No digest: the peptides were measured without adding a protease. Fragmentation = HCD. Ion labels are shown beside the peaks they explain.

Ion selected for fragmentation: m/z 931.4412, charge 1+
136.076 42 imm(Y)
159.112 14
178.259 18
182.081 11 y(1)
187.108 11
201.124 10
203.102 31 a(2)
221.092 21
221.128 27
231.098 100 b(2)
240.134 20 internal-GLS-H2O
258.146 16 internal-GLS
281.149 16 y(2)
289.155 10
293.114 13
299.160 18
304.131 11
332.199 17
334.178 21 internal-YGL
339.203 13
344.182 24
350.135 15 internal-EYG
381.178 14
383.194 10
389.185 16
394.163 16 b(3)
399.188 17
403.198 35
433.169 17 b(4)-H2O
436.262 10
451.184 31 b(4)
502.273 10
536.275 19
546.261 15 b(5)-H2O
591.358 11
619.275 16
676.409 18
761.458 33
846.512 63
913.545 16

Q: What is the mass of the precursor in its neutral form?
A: 930.434 Da, calculated as (m/z − 1.00728) × 1.

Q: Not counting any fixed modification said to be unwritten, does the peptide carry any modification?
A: No modification to report.

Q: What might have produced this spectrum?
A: TEYGLSVY (99%)

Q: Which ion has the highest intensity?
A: The ion b(2) accounts for m/z 231.098: the first 2 residues (TE), charge 1+.